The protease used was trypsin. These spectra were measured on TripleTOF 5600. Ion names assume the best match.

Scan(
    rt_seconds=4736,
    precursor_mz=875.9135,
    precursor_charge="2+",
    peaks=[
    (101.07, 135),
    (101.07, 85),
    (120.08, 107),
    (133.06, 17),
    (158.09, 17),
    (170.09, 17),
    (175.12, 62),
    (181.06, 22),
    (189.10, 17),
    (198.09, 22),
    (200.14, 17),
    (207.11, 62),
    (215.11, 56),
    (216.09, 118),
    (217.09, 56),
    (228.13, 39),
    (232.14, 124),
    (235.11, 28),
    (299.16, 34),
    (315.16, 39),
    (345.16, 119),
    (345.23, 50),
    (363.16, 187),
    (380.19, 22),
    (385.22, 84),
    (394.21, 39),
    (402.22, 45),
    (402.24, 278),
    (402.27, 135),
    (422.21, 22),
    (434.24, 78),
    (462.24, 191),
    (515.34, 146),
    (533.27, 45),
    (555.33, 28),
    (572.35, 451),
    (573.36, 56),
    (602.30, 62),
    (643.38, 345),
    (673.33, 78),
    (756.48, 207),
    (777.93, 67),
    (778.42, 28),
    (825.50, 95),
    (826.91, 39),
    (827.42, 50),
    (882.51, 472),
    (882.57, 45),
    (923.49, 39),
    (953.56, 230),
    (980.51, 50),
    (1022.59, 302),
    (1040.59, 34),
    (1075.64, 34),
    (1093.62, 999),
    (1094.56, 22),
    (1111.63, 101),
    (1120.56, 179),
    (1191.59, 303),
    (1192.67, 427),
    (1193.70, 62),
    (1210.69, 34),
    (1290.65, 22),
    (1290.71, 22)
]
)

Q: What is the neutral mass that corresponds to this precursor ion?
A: By the relation M = (m/z − 1.00728) × 2, M is 1749.812 Da.

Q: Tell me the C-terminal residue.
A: Arginine (R)

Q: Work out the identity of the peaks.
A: 175.12 [y1], 232.14 [y2], 345.23 [y3], 402.24 [y4], 515.34 [y5], 572.35 [y6], 643.38 [y7], 756.48 [y8], 980.51 [y10], 235.11 [b2], 363.16 [b3], 462.24 [b4], 533.27 [b5], 158.09 [y1-17], 215.11 [y2-17], 385.22 [y4-17], 555.33 [y6-17], 825.50 [y9-98], 882.51 [y10-98], 953.56 [y11-98], 1120.56 [y12-98], 1191.59 [y13-98], 1290.65 [y14-98], 345.16 [b3-18], 602.30 [b6-98], 673.33 [b7-98], 207.11 [a2], 434.24 [a4], 826.91 [parent-98^2+], 228.13 [internal-QV]

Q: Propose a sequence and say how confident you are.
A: FSQVAS(+79.97)AGS(+79.97)LAGLGLGR (0.99)

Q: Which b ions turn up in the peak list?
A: b2, b3, b4 and b5.

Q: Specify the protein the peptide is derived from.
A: Pyruvate kinase (CHLRE_06g280950v5, A0A2K3DPM5), residues 489 to 505.